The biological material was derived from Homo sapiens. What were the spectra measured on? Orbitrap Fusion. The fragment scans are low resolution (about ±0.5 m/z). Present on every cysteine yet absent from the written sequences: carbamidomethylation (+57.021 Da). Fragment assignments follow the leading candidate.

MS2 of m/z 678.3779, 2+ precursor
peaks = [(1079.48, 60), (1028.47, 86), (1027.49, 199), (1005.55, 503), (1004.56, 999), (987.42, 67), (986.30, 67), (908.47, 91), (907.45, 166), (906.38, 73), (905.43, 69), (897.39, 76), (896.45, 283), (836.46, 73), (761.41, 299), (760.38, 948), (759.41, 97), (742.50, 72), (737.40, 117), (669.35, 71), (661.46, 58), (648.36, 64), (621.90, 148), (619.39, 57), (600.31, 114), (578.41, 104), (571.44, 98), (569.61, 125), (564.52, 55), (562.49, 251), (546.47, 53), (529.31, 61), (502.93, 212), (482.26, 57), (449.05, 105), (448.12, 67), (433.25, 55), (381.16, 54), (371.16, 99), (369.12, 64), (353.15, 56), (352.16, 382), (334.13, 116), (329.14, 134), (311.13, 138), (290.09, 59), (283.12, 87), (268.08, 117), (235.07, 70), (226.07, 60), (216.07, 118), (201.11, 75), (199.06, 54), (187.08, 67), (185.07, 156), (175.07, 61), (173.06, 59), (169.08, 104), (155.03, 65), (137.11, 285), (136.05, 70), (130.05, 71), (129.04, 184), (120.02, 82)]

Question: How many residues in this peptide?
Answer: The peptide has 11 residues.

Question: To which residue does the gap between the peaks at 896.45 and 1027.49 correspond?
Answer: Gap: 131.04 | Match: methionine (M) | Residue mass: 131.04

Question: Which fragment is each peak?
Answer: y1 at 185.07; y6 at 760.38; y7 at 896.45; y7²⁺ at 449.05; y8 at 1027.49; y10²⁺ at 621.90; b2 at 201.11; b3 at 329.14; y2-H2O at 268.08; y3-H2O at 381.16; y6-H2O at 742.50; b3-H2O at 311.13; a2 at 173.06; y9²⁺ or b5-H2O at 578.41; precursor-H2O²⁺ at 669.35; imm Y at 136.05; y6 isotope at 761.41; y7 isotope at 897.39; y8 isotope at 1028.47

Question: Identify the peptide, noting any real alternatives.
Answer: LSQMK(+8.01)PTYLTR(+10.01) - 99%

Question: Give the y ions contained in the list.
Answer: y1, y6, y7, y8 and y10.

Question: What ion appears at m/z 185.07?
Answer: The peak at m/z 185.07 is y1: the last residue (R), charge 1+.

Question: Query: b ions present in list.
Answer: b2 and b3.